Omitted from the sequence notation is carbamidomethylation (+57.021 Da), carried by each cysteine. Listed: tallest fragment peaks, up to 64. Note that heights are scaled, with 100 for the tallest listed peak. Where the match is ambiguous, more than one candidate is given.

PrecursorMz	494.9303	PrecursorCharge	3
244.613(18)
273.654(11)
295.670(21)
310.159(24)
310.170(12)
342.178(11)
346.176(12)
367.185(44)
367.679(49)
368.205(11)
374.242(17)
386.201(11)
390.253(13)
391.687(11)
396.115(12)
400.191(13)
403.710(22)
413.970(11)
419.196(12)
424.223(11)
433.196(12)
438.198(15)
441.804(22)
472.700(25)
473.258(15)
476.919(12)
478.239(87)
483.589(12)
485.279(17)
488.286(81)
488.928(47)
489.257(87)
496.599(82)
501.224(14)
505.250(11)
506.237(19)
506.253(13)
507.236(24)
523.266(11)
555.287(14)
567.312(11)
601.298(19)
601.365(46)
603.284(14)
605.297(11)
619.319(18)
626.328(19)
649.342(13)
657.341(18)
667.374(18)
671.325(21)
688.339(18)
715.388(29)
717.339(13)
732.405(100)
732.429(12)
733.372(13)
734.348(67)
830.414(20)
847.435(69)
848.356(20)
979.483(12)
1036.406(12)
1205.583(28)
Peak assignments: {"374.242": "y3", "488.286": "y4", "601.365": "y5", "732.405": "y6", "847.435": "y7", "424.223": "y7++", "386.201": "b3", "523.266": "b4", "715.388": "y6-NH3", "830.414": "y7-NH3", "605.297": "y10-NH3++", "505.250": "b4-H2O", "506.237": "b4-NH3", "619.319": "b5-NH3", "310.159": "b5-NH3++", "733.372": "b6-H2O", "734.348": "b6-NH3", "367.185": "b6-H2O++", "367.679": "b6-NH3++", "433.196": "b7-NH3++", "1205.583": "b10-H2O", "603.284": "b10-H2O++", "488.928": "precursor-H2O+++", "489.257": "precursor-NH3+++", "342.178": "LNN internal"}
Putative IDs:
1) QKEHLN(+0.98)MLNNLK [0.99]
Molecular formula: C63H107N19O20S
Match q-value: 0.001
Protein: Sec translocon accessory complex subunit YajC (CCNA_02071, A0A0H3CB17)
Protein positions: 35-46
Observed mass: 1481.769 Da
Stretches of unproven order: Q1-E3, N10-K12

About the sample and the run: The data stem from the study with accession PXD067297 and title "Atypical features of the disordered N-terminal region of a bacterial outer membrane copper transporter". The analysed material came from Caulobacter vibrioides NA1000. Enzymatic digestion was performed using trypsin. Instrument used: timsTOF Pro.